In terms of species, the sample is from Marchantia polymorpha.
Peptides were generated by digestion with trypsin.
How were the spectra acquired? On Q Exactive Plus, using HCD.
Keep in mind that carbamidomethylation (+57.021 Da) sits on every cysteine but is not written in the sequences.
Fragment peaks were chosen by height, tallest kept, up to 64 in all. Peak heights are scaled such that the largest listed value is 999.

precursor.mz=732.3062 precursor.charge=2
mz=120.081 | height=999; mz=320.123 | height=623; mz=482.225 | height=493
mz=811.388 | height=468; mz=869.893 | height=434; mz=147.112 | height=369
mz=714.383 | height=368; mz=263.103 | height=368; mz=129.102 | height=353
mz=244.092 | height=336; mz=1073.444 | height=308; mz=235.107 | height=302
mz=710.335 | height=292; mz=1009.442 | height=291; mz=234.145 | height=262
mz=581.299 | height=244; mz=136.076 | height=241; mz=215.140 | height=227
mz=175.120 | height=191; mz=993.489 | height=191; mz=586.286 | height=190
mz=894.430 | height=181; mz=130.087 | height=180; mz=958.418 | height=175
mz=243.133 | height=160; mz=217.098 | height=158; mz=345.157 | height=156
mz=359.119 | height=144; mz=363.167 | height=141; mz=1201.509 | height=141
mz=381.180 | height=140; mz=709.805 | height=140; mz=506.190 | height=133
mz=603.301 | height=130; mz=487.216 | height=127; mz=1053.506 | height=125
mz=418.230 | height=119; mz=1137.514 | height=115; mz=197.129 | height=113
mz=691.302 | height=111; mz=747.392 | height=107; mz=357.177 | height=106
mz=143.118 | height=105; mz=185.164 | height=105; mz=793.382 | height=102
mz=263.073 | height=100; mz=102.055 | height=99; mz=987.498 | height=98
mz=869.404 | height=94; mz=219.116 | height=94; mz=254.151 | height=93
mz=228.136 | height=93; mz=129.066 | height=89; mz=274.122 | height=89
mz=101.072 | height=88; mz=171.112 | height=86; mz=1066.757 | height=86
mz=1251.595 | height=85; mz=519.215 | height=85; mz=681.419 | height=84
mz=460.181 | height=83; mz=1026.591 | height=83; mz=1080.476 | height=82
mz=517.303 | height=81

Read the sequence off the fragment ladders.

The precursor m/z of 732.3062 at charge 2+ translates to a neutral mass of 1462.598 Da.

y ions in order from the C-terminus, measured from water plus a proton (19.018):
y1 147.112: +128.094 = K
y2 234.145: +87.033 = S
y3 381.180: +147.035 = M(+15.99)
y4 482.225: +101.045 = T
y5 581.299: +99.074 = V
y6 710.335: +129.036 = E
y7 811.388: +101.053 = T
y8 958.418: +147.030 = M(+15.99)
y9 1073.444: +115.026 = D
y? 1201.509: +128.065 = possibly Q, or A + G (order not shown)
From: last y ion; to: whole peptide (MH+); difference: 262.10 = possibly D + F, or M + M (order not shown)

b series from the N-terminal end, starting value H+ (1.007):
b2 263.103: +262.096 = possibly D + F, or M + M (order not shown)
b3 320.123: +57.020 = G
b? 506.190: +186.067 = possibly W, or A + D, or E + G (order not shown)

b 320.123 plus y 1073.444 differs from the neutral mass plus two protons by 71.05 = A

Sequence with mass gaps: <262.096>GADM(+15.99)TEVTM(+15.99)SK.

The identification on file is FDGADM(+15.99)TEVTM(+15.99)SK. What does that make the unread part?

Gap 262.096 -> FD (262.095)
The peptide's calculated mass is 1462.596 Da.

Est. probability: 99%
Peak identities:
101.07 internal GA-CO
102.06 imm(E)
120.08 imm(F)
129.07 internal GA
129.10 y1-H2O
130.09 y1-NH3
147.11 y1
234.15 y2
235.11 a2
244.09 internal DGA
263.10 b2
320.12 b3
359.12 internal DGAD
363.17 y3-H2O
381.18 y3
418.23 y4-CH4SO
482.23 y4
506.19 b5
581.30 y5
710.34 y6
747.39 y7-CH4SO
793.38 y7-H2O
811.39 y7
958.42 y8
1073.44 y9
1137.51 y11-CH4SO
1201.51 y11